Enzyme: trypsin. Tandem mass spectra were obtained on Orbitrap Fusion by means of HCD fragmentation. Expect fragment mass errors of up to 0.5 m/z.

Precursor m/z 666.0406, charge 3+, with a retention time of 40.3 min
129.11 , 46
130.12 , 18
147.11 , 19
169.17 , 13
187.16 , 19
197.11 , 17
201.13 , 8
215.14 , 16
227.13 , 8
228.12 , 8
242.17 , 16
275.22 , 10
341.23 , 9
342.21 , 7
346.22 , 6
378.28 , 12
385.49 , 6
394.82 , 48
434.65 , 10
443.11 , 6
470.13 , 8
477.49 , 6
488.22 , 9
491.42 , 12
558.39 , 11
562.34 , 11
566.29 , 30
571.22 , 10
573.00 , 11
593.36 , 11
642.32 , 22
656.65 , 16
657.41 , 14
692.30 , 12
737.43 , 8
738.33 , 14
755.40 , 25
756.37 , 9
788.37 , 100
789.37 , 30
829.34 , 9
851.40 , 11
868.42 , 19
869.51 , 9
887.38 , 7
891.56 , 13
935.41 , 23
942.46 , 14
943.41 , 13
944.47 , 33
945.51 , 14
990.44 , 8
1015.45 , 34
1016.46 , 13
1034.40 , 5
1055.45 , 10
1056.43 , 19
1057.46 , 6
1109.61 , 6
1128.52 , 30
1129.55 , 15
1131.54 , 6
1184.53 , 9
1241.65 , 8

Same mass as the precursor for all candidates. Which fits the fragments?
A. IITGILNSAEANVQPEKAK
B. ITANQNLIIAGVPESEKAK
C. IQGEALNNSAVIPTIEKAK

B; ITANQNLIIAGVPESEKAK. In terms of matched b and y ions, the counts are 6 for A, 17 for B and 4 for C.

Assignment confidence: 99%
Interpreted peaks:
y1-H2O: 129.11
y1: 147.11
a2: 187.16
b2-H2O: 197.11
y2-NH3: 201.13
b2: 215.14
y3: 346.22
y7^2: 394.82
b9^2: 491.42
y5: 562.34
y16^3: 571.22
b6: 642.32
b7-H2O: 737.43
b7-NH3: 738.33
b7: 755.40
b7 M+1: 756.37
y7: 788.37
y7 M+1: 789.37
b8-NH3: 851.40
b8: 868.42
b8 M+1: 869.51
y8: 887.38
y17^2: 891.56
y18^2: 942.46
y9: 944.47
y9 M+1: 945.51
y10: 1015.45
y10 M+1: 1016.46
b11: 1109.61
y11: 1128.52
y11 M+1: 1129.55
y12: 1241.65